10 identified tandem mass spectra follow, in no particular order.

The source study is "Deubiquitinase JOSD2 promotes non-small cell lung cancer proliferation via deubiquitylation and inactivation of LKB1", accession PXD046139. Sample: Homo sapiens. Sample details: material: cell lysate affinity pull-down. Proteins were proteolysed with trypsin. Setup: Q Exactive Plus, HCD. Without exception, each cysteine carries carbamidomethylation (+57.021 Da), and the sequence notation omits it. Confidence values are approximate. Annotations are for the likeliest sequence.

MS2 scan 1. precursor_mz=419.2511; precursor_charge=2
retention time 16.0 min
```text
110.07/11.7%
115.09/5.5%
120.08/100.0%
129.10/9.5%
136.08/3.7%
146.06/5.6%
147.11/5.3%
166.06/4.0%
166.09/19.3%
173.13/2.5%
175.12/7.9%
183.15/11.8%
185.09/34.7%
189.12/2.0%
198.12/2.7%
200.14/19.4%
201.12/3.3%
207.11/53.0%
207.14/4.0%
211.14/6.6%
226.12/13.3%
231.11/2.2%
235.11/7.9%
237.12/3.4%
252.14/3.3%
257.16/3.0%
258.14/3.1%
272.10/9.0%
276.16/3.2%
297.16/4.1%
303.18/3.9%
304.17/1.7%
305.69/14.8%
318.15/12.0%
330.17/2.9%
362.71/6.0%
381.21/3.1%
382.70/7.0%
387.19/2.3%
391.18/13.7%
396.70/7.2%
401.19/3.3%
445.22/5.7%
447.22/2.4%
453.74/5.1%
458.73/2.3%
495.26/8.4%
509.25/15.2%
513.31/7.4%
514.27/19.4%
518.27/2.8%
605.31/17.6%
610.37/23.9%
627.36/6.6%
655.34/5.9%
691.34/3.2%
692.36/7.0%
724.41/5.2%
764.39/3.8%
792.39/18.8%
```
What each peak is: {"175.12": "y1", "183.15": "a2", "211.14": "b2", "303.18": "y2", "362.71": "y6^2", "514.27": "y4", "627.36": "y5", "724.41": "y6"}
First choice: LPLPNQR
Confidence: probable, 90%

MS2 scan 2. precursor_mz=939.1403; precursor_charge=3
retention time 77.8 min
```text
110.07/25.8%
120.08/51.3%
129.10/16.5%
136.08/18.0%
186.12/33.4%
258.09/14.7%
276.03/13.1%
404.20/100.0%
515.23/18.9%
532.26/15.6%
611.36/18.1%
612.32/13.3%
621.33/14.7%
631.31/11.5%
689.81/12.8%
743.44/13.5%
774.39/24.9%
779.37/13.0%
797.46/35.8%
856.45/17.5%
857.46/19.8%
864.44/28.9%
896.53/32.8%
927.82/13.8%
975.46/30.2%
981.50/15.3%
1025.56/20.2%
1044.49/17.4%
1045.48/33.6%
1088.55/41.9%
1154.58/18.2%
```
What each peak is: {"129.10": "y1-H2O", "258.09": "int(PC)", "404.20": "y3", "515.23": "y4-NH3", "532.26": "y4", "611.36": "b5", "612.32": "b11-H2O^2", "621.33": "b11^2", "779.37": "y13-NH3^2", "797.46": "b7", "864.44": "b15^2", "896.53": "b8", "975.46": "y8", "1025.56": "b9", "1088.55": "y9"}
First choice: RNQLVSVVEESVCNLLNTEVQPCK
Confidence: probable, 90%

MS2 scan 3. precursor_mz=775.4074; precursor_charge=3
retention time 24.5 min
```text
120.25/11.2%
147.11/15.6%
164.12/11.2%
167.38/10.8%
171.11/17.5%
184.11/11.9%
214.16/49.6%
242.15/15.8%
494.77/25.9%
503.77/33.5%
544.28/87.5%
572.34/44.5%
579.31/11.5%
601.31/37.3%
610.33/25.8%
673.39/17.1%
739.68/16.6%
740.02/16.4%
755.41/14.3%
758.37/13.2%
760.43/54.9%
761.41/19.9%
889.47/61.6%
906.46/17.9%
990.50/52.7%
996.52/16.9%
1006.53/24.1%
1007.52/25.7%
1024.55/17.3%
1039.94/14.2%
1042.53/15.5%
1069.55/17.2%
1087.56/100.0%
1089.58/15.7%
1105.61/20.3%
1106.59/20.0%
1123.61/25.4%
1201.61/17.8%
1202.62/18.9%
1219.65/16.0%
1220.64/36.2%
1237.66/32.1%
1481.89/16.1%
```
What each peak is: {"147.11": "y1", "214.16": "a2", "242.15": "b2", "503.77": "b10-H2O^2", "544.28": "y10^2", "572.34": "y5", "601.31": "y11^2", "610.33": "b12-H2O^2", "673.39": "y6", "760.43": "y7", "889.47": "y8", "906.46": "b9-NH3", "990.50": "y9", "1006.53": "b10-H2O", "1007.52": "b10-NH3", "1024.55": "b10", "1069.55": "y10-H2O", "1087.56": "y10", "1089.58": "y21-H2O^2", "1105.61": "b11-H2O", "1106.59": "b11-NH3", "1123.61": "b11", "1201.61": "y11", "1219.65": "b12-H2O", "1220.64": "b12-NH3", "1237.66": "b12"}
First choice: QIVISHTSGTVNPTESTPNTIK
Confidence: probable, 90%

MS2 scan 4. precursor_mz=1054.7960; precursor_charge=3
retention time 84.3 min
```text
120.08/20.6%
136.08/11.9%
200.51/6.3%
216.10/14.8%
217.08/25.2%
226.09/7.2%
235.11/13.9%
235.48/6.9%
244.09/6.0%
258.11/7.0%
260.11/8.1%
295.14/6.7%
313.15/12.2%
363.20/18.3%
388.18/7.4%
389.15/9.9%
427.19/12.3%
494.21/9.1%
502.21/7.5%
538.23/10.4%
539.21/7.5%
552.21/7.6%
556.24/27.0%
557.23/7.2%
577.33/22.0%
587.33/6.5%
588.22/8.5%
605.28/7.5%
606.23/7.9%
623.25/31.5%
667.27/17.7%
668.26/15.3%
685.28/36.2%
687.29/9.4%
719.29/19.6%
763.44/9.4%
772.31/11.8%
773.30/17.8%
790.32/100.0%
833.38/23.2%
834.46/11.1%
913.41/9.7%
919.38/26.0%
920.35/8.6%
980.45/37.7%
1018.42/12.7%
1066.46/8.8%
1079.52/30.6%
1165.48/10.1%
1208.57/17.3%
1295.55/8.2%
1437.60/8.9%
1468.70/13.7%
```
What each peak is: {"120.08": "imm. F", "136.08": "imm. Y", "216.10": "int(SQ)", "217.08": "y2-H2O", "235.11": "b2", "244.09": "int(NE)", "258.11": "int(QE)", "260.11": "int(MQ)", "295.14": "int(PSQ-H2O)", "313.15": "int(PSQ)", "427.19": "int(PSQN)", "494.21": "b4", "552.21": "int(YMQE)", "556.24": "int(PSQNE)", "588.22": "y5-H2O", "606.23": "y5", "623.25": "b5", "685.28": "int(PSQNEE)", "772.31": "y7-H2O", "773.30": "y7-NH3", "790.32": "y7", "833.38": "b7", "919.38": "y8", "980.45": "b8", "1018.42": "y9", "1079.52": "b9", "1208.57": "b10"}
First choice: AYMQEPLFVEFADCCLGIVEPSQNEES
Confidence: probable, 90%

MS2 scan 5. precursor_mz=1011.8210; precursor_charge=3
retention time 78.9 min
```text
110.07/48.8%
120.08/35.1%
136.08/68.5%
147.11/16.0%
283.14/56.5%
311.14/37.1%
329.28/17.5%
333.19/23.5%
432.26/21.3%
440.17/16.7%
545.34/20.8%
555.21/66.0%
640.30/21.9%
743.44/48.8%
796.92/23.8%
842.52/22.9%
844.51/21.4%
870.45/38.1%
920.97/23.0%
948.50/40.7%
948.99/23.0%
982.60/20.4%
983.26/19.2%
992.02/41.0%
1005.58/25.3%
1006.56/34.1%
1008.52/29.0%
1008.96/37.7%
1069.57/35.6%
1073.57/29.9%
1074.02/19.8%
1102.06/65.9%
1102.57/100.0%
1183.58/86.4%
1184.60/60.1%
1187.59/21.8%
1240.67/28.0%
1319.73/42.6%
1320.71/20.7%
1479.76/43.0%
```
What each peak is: {"110.07": "imm. H", "120.08": "imm. F", "136.08": "imm. Y", "283.14": "a2", "311.14": "b2", "333.19": "y3", "432.26": "y4", "440.17": "b3", "545.34": "y5", "555.21": "b4", "796.92": "y14^2", "844.51": "y7", "870.45": "y15^2", "948.50": "y17^2", "992.02": "y18^2", "1073.57": "y19^2", "1102.06": "y20^2", "1102.57": "y20^2 M+1", "1183.58": "y21^2", "1319.73": "y12", "1479.76": "y13"}
First choice: YFEDIYGYSGVFICGPSPHWLLVTGR
Confidence: confident, 99%

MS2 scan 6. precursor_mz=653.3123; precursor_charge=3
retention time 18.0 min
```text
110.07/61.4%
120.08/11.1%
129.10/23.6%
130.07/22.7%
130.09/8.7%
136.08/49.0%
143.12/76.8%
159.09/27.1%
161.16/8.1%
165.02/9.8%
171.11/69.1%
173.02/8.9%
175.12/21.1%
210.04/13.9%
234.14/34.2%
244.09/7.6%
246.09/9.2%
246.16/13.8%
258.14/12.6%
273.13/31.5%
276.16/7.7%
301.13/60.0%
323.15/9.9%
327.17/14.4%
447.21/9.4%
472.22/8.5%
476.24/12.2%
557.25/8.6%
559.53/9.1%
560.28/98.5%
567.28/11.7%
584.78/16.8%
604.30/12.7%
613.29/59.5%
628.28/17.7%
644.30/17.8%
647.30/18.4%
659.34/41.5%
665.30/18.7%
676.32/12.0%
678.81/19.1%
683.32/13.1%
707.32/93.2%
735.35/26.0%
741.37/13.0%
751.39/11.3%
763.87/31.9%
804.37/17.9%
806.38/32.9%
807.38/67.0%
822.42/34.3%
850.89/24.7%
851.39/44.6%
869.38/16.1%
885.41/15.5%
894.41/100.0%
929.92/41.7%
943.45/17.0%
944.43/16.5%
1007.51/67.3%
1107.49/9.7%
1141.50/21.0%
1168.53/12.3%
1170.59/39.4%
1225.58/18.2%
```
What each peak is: {"110.07": "imm. H", "143.12": "a2", "171.11": "b2", "175.12": "y1", "258.14": "b3", "327.17": "b4-H2O", "472.22": "y8^2", "476.24": "y4", "584.78": "y10^2", "604.30": "y5", "613.29": "y11^2", "678.81": "y12^2", "707.32": "y13^2", "735.35": "y6", "763.87": "y14^2", "806.38": "y7", "807.38": "y15^2", "850.89": "y16^2", "851.39": "y16^2 M+1", "885.41": "y17-H2O^2", "894.41": "y17^2", "929.92": "y18^2", "943.45": "y8", "1168.53": "y10", "1225.58": "y11"}
First choice: VASSSLGMGPQHAMQTAER
Confidence: confident, 99%

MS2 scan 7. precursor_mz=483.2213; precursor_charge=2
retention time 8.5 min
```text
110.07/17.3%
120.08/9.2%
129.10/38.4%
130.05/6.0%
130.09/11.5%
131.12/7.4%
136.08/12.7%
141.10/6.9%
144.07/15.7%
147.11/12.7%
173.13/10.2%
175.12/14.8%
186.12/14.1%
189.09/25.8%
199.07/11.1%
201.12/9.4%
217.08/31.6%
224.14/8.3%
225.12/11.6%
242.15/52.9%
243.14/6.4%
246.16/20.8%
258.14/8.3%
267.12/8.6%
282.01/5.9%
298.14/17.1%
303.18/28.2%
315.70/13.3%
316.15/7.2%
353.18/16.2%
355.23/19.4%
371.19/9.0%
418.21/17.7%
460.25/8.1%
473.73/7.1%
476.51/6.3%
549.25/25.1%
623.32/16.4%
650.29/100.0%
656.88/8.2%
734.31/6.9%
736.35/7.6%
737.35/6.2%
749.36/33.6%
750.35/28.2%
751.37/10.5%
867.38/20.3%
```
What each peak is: {"173.13": "int(TV-CO)", "175.12": "y1", "189.09": "a2", "199.07": "b2-H2O", "201.12": "int(TV)", "217.08": "b2", "298.14": "b3-H2O", "303.18": "y3", "316.15": "b3", "418.21": "y4", "549.25": "y5", "650.29": "y6", "734.31": "b7", "749.36": "y7"}
First choice: DTVTMDAGR
Confidence: confident, 99%

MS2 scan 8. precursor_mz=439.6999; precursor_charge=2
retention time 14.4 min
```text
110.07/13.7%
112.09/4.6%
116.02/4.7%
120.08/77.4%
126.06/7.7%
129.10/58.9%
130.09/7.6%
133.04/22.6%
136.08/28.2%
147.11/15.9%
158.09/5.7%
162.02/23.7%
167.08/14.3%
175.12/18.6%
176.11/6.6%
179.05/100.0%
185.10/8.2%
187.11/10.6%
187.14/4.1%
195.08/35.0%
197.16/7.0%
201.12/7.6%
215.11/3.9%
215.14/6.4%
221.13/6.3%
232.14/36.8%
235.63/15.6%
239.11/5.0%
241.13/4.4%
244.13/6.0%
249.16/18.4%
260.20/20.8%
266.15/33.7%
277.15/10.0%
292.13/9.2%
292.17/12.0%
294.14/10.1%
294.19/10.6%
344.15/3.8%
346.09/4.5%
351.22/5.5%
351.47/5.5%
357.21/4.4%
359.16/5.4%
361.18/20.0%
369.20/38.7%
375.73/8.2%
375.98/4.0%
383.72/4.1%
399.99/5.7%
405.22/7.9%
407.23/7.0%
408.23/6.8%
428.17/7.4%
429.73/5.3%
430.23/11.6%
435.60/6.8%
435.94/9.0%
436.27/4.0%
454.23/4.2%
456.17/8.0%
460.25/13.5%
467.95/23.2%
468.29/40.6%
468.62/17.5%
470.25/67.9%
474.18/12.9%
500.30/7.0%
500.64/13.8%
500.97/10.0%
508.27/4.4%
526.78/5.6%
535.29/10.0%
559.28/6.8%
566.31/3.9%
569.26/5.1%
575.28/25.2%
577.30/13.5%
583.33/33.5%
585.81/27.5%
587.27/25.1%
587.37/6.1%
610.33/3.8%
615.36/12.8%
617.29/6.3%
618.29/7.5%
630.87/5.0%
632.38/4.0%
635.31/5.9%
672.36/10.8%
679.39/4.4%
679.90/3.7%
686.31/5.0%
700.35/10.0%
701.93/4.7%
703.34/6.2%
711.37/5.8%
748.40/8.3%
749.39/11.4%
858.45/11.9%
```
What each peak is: {"133.04": "imm. C(cam)", "179.05": "y1", "244.13": "b2", "292.13": "y2", "359.16": "b3", "456.17": "b4-H2O", "474.18": "b4", "559.28": "a5", "569.26": "b5-H2O", "587.27": "b5", "672.36": "a6", "700.35": "b6"}
First choice: KDDDILC
Confidence: probable, 90%

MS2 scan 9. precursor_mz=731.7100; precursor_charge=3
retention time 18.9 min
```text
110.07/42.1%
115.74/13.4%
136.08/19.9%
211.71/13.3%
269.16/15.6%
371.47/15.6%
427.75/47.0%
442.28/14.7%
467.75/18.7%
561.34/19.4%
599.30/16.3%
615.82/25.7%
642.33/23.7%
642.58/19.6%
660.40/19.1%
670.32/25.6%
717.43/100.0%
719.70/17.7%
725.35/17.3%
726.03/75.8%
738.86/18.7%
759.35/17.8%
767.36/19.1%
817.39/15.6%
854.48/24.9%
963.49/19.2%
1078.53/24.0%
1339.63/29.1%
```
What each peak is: {"110.07": "imm. H", "427.75": "y8^2", "442.28": "b4", "561.34": "y5", "615.82": "y11^2", "660.40": "y6", "670.32": "b12^2", "717.43": "y7", "726.03": "precursor-NH3^3", "738.86": "b13^2", "767.36": "b14^2", "854.48": "y8", "963.49": "b9", "1078.53": "b10", "1339.63": "b12"}
First choice: TALRPHATDDFNHGVVLSSR
Confidence: probable, 90%

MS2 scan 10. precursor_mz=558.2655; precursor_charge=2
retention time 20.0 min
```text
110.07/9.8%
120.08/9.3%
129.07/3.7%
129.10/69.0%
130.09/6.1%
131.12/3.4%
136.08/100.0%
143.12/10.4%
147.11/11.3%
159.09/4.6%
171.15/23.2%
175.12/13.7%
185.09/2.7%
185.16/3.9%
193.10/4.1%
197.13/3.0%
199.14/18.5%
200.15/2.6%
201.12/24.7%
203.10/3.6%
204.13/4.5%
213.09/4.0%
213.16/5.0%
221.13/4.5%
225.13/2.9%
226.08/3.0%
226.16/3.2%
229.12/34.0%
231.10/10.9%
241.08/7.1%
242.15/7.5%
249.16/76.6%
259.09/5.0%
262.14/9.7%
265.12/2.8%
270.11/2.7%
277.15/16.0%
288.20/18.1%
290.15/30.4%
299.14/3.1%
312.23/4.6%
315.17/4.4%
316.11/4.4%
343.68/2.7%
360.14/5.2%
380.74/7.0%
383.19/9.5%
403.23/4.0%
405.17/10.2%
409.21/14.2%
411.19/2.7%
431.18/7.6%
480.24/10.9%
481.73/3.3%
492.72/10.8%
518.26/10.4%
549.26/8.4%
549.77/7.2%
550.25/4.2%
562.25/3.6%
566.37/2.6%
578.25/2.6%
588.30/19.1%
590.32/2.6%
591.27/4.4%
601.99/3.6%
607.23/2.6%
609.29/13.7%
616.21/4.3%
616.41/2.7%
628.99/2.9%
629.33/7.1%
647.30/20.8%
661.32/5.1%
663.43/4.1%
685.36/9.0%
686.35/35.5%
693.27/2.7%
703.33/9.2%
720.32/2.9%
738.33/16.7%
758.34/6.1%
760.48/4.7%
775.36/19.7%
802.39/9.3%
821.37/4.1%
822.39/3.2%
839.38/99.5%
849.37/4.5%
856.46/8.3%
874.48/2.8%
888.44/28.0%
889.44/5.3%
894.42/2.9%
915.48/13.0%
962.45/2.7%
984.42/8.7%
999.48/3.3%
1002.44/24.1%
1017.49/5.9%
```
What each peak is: {"120.08": "imm. F", "129.10": "y1-H2O", "130.09": "y1-NH3", "136.08": "imm. Y", "147.11": "y1", "249.16": "a2", "262.14": "y2", "277.15": "b2", "360.14": "int(TEE)", "409.21": "y3", "411.19": "y7-H2O^2", "431.18": "int(TEEA)", "480.24": "y4", "492.72": "y8-H2O^2", "549.26": "precursor-H2O^2", "591.27": "y5-H2O", "609.29": "y5", "720.32": "y6-H2O", "738.33": "y6", "821.37": "y7-H2O", "839.38": "y7", "984.42": "y8-H2O", "1002.44": "y8"}
First choice: LYTEEAFDK
Confidence: confident, 99%